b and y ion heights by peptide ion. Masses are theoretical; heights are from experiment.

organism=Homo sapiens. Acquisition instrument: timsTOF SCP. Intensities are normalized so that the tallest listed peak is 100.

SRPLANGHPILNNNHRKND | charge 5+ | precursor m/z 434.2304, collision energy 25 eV
244.140, int 62 b2
266.646, int 100 y4^2+
454.277, int 70 b4
506.239, int 61 y8^2+
525.314, int 38 b5
532.284, int 54 y4
562.781, int 42 y9^2+
619.323, int 63 y10^2+
639.357, int 9 b6
667.850, int 34 y11^2+
669.343, int 9 y5
783.386, int 68 y6
821.911, int 88 y14^2+
1011.471, int 35 y8
1471.751, int 9 y12

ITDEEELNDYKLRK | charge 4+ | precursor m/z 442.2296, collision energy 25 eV
354.232, int 52 y5^2+
416.298, int 74 y3
468.767, int 100 y7^2+
525.309, int 63 y8^2+
544.393, int 36 y4
707.456, int 34 y5
822.483, int 40 y6
936.526, int 12 y7

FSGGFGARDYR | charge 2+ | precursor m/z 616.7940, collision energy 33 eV
338.182, int 100 y2
349.151, int 52 b4
453.209, int 61 y3
496.219, int 6 b5
609.310, int 41 y4
624.278, int 31 b7
737.369, int 30 y6
780.379, int 31 b8
895.406, int 88 b9
1058.469, int 45 b10

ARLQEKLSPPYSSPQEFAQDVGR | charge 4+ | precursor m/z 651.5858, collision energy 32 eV
323.169, int 96 y6^2+
331.209, int 90 y3
446.236, int 100 y4
463.775, int 46 b8^2+
469.288, int 51 b4
573.781, int 96 y10^2+
574.294, int 74 y5
598.331, int 80 b5
642.359, int 75 b11^2+
645.331, int 77 y6
729.391, int 77 b13^2+
792.400, int 26 y7
841.947, int 56 b15^2+
921.442, int 12 y8
1146.554, int 53 y10

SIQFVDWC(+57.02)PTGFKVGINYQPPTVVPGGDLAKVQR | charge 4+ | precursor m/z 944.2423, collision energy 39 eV
301.193, int 86 y5^2+
329.182, int 99 b3
415.248, int 26 y7^2+
476.250, int 26 b4
520.796, int 83 y10^2+
530.341, int 69 y4
570.330, int 64 y11^2+
575.319, int 100 b5
601.378, int 44 y5
619.864, int 52 y12^2+
690.346, int 51 b6
714.462, int 32 y6
718.915, int 56 y14^2+
767.441, int 85 y15^2+
831.470, int 42 y16^2+
876.425, int 57 b7
943.532, int 21 y9
1036.456, int 53 b8
1040.585, int 18 y10
1238.722, int 62 y12

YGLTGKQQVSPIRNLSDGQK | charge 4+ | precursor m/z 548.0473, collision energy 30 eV
221.092, int 41 b2
332.193, int 89 y3
447.220, int 39 y4
459.244, int 81 y8^2+
492.245, int 49 b5
515.786, int 66 y9^2+
534.252, int 100 y5
564.312, int 43 y10^2+
580.309, int 34 b11^2+
607.828, int 86 y11^2+
620.340, int 50 b6
647.336, int 39 y6
657.362, int 44 y12^2+
721.392, int 41 y13^2+
748.399, int 7 b7
761.379, int 35 y7
785.421, int 40 y14^2+
849.468, int 33 y15^2+
876.457, int 31 b8

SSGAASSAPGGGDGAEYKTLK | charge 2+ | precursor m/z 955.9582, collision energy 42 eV
232.093, int 54 b3
260.197, int 55 y2
303.130, int 100 b4
361.245, int 44 y3
374.167, int 65 b5
461.199, int 63 b6
489.340, int 98 y4
548.231, int 40 b7
619.268, int 59 b8
652.403, int 74 y5
716.321, int 35 b9
781.445, int 54 y6
830.364, int 84 b11
909.504, int 68 y8
1292.648, int 52 y13
1363.685, int 82 y14

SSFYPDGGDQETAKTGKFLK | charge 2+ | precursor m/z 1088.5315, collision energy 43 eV
322.140, int 100 b3
407.265, int 37 y3
485.203, int 20 b4
592.382, int 36 y5
693.429, int 14 y6
697.283, int 33 b6
821.524, int 82 y7
926.353, int 15 b9
1122.652, int 7 y10

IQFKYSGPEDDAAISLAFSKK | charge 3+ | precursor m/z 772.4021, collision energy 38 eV
242.150, int 46 b2
347.218, int 39 y6^2+
362.240, int 100 y3
384.208, int 51 b6^2+
389.218, int 30 b3
390.734, int 6 y7^2+
412.719, int 7 b7^2+
447.276, int 42 y8^2+
461.245, int 37 b8^2+
509.308, int 71 y4
517.313, int 16 b4
518.313, int 34 y10^2+
525.766, int 58 b9^2+
575.827, int 43 y11^2+
580.345, int 61 y5
583.280, int 21 b10^2+
633.340, int 28 y12^2+
640.793, int 66 b11^2+
676.312, int 52 b12^2+
680.377, int 21 b5
693.429, int 46 y6
711.830, int 18 b13^2+
746.388, int 49 y14^2+
767.409, int 20 b6
768.372, int 51 b14^2+
774.899, int 44 y15^2+
780.461, int 22 y7
824.430, int 32 b7
868.430, int 30 b16^2+
893.545, int 34 y8
921.483, int 36 b8
964.583, int 29 y9
1035.620, int 38 y10
1265.674, int 34 y12
1351.616, int 25 b12

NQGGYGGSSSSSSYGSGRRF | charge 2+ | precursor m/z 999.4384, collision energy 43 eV
243.109, int 53 b2
300.130, int 35 b3
322.187, int 44 y2
357.152, int 58 b4
478.288, int 27 y3
520.215, int 42 b5
535.310, int 36 y4
577.237, int 62 b6
634.258, int 57 b7
679.363, int 31 y6
721.290, int 29 b8
808.322, int 7 b9
842.427, int 100 y7
929.459, int 8 y8
982.386, int 7 b11
1016.491, int 14 y9
1069.418, int 26 b12
1103.523, int 8 y10
1156.450, int 7 b13
1190.555, int 23 y11
1277.587, int 32 y12
1421.640, int 17 y14
1463.567, int 14 b16
1478.662, int 17 y15

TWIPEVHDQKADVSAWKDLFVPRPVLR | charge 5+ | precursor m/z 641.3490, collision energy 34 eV
288.134, int 52 b2
288.203, int 27 y2
401.218, int 13 b3
418.777, int 27 y7^2+
484.324, int 29 y4
492.311, int 36 y8^2+
548.853, int 73 y9^2+
606.367, int 100 y10^2+
640.425, int 19 y5
670.414, int 94 y11^2+
737.478, int 42 y6
763.454, int 33 y12^2+
798.972, int 60 y13^2+
803.897, int 37 b14^2+
836.547, int 25 y7
842.488, int 35 y14^2+
892.023, int 17 y15^2+
949.536, int 26 y16^2+
985.055, int 42 y17^2+
1170.645, int 27 y20^2+
1211.726, int 19 y10
1233.626, int 25 b21^2+

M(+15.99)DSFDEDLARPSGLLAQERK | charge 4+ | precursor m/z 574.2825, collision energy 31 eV
263.070, int 100 b2
303.214, int 23 y2
316.180, int 16 y5^2+
350.102, int 73 b3
372.722, int 81 y6^2+
432.257, int 47 y3
501.291, int 36 y9^2+
549.817, int 66 y10^2+
560.315, int 38 y4
612.197, int 56 b5
627.867, int 53 y11^2+
631.352, int 73 y5
663.386, int 49 y12^2+
744.436, int 35 y6
777.442, int 49 y14^2+
841.963, int 81 y15^2+
899.476, int 67 y16^2+
914.542, int 43 y8
1098.627, int 31 y10

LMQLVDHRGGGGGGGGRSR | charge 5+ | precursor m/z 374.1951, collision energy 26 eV
352.183, int 39 y8^2+
373.190, int 39 b3
380.694, int 41 y9^2+
409.205, int 46 y10^2+
437.716, int 100 y11^2+
515.766, int 46 y12^2+
554.290, int 43 b10^2+
584.296, int 55 y13^2+
611.311, int 34 b12^2+
641.809, int 48 y14^2+

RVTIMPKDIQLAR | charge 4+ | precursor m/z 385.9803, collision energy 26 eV
246.156, int 74 y2
349.705, int 67 b6^2+
357.224, int 62 b3
359.240, int 86 y3
470.309, int 100 b4
471.266, int 91 b8^2+
487.299, int 47 y4
600.383, int 79 y5
601.349, int 31 b5
698.402, int 46 b6
715.410, int 50 y6
843.505, int 46 y7
941.524, int 26 b8